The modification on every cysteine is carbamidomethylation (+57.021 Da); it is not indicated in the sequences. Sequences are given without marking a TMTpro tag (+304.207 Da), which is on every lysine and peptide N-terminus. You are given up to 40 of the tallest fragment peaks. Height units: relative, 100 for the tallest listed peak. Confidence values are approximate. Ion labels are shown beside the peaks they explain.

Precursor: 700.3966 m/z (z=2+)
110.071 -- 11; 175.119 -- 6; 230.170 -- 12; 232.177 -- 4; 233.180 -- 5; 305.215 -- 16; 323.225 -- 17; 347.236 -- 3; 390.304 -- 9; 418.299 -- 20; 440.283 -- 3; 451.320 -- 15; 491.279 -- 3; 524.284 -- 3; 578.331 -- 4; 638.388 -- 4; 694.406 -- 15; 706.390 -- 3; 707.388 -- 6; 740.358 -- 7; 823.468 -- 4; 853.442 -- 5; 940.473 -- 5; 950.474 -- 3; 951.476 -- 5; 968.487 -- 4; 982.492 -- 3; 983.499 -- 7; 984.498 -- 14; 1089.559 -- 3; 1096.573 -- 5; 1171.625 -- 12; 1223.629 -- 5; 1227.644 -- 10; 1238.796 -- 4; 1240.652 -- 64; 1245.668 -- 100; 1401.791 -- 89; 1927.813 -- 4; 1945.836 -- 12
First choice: none found
Observed mass: 1398.779 Da

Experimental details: The biological source of the sample is Rattus norvegicus. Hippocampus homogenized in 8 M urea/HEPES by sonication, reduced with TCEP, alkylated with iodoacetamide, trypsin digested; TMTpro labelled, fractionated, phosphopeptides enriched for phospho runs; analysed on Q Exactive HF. Conditions of this sample: material: hippocampus; time: young adult (8 weeks old at start); tmt mix: ethanol gavage and water gavage rats; fraction: 4. The enzyme used for digestion was trypsin. Instrument of acquisition: Q Exactive HF.